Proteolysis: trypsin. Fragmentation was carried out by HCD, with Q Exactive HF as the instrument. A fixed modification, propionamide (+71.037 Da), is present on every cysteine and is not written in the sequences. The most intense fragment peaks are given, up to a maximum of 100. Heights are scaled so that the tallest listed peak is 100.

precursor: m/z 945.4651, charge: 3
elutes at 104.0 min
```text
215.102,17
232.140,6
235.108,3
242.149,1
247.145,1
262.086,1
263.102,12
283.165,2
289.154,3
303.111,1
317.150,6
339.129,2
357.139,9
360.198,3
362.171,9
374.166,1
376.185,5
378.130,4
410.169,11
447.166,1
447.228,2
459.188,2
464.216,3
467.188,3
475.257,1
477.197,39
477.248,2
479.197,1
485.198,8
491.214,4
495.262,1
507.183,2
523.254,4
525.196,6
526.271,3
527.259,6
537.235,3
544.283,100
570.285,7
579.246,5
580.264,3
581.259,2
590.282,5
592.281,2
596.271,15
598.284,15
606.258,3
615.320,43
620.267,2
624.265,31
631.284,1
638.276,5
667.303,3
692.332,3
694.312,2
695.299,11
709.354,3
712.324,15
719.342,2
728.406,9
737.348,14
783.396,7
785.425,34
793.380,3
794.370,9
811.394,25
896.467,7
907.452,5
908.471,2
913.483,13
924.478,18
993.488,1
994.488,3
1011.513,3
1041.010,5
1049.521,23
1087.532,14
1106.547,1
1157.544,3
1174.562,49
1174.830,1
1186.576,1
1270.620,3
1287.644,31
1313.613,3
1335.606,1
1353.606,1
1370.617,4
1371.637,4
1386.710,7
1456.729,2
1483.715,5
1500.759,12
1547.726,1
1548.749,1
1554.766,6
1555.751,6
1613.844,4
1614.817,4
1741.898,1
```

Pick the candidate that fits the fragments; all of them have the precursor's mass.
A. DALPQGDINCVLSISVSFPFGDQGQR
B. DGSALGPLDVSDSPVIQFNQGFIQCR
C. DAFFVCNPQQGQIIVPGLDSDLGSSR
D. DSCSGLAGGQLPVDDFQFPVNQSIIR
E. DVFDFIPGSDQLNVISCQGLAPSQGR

Answer: E
Tally of matched b and y ions: 1 for A, 2 for B, 2 for C, 2 for D and 22 for E.

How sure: 99%
Peaks accounted for: 215.102 (b2); 232.140 (y2); 235.108 (internal FD-CO); 242.149 (internal QL); 247.145 (internal VF); 262.086 (internal SC); 263.102 (internal FD); 303.111 (internal CQ); 357.139 (internal PGSD); 360.198 (y3); 362.171 (b3); 376.185 (internal DFI); 410.169 (internal FDF); 447.166 (internal SCQG); 447.228 (y4); 459.188 (b4-H2O); 477.197 (b4); 485.198 (internal PGSDQ); 523.254 (internal FDFI); 526.271 (y5-H2O); 527.259 (y5-NH3); 544.283 (y5); 596.271 (a5); 598.284 (internal PGSDQL); 606.258 (b5-H2O); 615.320 (y6); 624.265 (b5); 709.354 (a6); 719.342 (b6-H2O); 728.406 (y7); 737.348 (b6); 785.425 (y8); 913.483 (y9); 1041.010 (y20-NH3^2); 1049.521 (y20^2); 1087.532 (y10); 1157.544 (y11-NH3); 1174.562 (y11); 1270.620 (y12-NH3); 1287.644 (y12); 1386.710 (y13); 1500.759 (y14); 1547.726 (b14); 1613.844 (y15); 1741.898 (y16)